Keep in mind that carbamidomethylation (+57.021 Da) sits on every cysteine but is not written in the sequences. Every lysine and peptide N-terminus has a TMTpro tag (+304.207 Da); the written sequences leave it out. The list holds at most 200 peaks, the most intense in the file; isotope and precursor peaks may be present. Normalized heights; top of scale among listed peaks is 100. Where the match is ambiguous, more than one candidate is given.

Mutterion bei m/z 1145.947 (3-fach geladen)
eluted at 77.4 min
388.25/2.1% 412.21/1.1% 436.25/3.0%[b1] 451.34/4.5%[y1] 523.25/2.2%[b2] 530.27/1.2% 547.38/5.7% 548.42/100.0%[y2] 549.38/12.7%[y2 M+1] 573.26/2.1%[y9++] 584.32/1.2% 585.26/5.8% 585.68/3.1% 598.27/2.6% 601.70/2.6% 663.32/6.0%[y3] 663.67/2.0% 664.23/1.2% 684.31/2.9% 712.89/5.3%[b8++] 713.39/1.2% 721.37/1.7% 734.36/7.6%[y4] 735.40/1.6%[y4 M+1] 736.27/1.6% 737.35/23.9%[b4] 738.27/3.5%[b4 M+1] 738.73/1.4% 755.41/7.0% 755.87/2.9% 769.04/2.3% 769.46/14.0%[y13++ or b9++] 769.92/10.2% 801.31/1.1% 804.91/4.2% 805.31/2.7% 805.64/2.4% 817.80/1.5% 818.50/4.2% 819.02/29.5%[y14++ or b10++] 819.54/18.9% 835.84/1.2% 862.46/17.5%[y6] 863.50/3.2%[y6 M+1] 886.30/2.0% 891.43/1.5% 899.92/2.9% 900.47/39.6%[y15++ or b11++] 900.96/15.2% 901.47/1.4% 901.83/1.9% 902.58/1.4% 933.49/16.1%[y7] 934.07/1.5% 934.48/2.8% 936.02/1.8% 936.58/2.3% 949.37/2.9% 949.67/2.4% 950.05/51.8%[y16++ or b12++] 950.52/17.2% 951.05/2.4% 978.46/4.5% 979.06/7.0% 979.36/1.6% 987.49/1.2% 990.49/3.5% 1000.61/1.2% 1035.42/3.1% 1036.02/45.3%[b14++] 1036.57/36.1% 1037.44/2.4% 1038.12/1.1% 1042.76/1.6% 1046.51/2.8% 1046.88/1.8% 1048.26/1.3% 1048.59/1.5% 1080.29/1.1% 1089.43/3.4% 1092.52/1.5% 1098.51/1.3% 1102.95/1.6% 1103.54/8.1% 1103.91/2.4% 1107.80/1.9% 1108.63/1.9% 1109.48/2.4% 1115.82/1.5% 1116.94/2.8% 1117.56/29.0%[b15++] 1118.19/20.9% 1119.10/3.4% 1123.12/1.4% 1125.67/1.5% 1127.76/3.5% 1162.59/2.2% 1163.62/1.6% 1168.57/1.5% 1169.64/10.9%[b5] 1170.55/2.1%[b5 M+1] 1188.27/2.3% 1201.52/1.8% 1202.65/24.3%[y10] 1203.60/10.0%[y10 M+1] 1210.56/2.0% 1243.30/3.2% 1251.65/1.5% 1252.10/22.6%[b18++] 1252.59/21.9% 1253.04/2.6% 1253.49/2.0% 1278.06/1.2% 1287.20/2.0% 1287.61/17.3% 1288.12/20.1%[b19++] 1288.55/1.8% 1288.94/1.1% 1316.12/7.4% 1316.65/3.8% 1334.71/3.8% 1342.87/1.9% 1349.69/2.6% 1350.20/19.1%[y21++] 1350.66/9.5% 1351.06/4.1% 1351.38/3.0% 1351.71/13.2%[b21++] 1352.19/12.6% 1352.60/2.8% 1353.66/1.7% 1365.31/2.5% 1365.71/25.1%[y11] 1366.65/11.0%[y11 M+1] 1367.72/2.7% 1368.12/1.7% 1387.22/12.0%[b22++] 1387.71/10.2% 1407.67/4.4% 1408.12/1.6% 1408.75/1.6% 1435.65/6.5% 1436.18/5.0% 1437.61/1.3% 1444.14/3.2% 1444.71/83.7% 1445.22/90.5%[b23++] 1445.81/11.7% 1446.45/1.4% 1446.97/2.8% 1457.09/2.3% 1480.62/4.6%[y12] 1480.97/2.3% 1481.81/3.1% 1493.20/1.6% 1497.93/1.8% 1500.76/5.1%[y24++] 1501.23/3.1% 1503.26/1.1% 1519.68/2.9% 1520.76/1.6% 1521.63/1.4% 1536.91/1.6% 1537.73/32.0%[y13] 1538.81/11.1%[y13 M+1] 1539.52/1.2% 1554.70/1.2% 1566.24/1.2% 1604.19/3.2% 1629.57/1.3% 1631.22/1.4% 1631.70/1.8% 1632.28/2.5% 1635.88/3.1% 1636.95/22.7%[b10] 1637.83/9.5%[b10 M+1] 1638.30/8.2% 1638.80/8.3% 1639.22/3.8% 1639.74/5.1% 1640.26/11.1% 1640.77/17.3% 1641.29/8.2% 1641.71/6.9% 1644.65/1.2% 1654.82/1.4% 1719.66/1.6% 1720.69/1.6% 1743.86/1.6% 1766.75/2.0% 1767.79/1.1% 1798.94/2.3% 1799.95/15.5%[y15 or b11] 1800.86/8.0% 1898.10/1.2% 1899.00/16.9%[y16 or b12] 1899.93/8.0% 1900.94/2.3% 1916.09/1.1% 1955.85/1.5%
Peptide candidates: {"MSVDKPTGIVYVGDYGPDAGAADPK": 0.99}
Modifications: only the fixed ones | Elemental formula: C135[13C]21H246N30[15N]6O47S | Calculated mass: 3434.8213 Da | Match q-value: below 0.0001 | From protein: Cytochrome (KY5_6931, A0A291QJP6) | Location: 289-313 | Organism: Streptomyces formicae

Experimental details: organism=Streptomyces formicae. Experimental condition: material: whole-cell biomass; medium: SFM agar; time: 5 days growth. Enzyme used for proteolysis: trypsin. These are CID spectra acquired on Orbitrap Eclipse. Expect fragment mass errors of up to 0.5 m/z.